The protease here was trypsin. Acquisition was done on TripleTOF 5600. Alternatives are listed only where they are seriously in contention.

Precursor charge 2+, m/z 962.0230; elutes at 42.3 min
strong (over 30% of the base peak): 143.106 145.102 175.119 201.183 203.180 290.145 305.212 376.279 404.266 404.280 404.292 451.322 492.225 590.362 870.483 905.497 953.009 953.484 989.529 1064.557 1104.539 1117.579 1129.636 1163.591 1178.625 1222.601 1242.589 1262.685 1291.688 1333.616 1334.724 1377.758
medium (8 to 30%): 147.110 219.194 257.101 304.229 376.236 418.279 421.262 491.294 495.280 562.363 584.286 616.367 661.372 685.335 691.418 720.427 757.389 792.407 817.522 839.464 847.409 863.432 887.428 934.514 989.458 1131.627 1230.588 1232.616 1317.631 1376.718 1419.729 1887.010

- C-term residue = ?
  It is arginine (R).

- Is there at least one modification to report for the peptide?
  Yes, modified as follows: an iTRAQ 8-plex tag on the N-terminus.

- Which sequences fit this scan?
  [+304.2054]-VWTQDMILQVDDR
How sure: 90%
Lower-ranked matches: none in contention

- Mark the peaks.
  175.12 y1
290.15 y2
305.21 tag ion
404.28 b1
562.36 a2
590.36 b2
691.42 b3
953.01 precursor-H2O 2+
953.48 precursor-NH3 2+
1104.54 y9
1178.63 b7
1232.62 y10
1291.69 b8
1333.62 y11

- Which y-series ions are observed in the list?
  y1, y2, y9, y10 and y11.

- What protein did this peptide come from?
  SH3 domain-containing protein (EPS8, A0ABI7Z1D7), residues 201 to 213.

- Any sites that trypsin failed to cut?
  No missed sites.